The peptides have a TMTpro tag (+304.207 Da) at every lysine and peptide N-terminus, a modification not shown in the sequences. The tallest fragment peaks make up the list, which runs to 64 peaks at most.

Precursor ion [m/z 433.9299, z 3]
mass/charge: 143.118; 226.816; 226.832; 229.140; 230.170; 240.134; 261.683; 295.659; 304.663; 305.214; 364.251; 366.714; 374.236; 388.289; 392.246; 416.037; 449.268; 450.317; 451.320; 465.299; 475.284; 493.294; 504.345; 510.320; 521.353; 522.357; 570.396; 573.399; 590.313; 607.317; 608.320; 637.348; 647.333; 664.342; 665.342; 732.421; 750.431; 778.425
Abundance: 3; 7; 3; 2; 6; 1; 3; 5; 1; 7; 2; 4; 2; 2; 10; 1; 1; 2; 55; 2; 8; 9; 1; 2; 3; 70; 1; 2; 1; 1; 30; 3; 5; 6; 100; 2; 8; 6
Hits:
1. STDGIAK	secure
PTMs: only the fixed ones
Elemental formula: C44[13C]14H100N10[15N]4O18
Calculated mass: 1298.7691 Da
Error: -1.0 ppm
Matched intensity: 85%
Measured neutral mass: 1298.768 Da
Residues whose order the peaks leave open: none
Marked peaks: y1 +K at 451.320, y2 +A at 522.357, y2++ at 261.683, b1 +S at 392.246, b2 +T at 493.294, b3 +D at 608.320, b4 +G at 665.342, b5 +I at 778.425, y2-H2O at 504.345, b2-H2O at 475.284, b3-H2O at 590.313, b4-H2O at 647.333, a1 at 364.251, a2 at 465.299, a4 at 637.348, a5 at 750.431, whole tag at 305.214

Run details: Digestion was done with trypsin. Spectra from Orbitrap Fusion Lumos.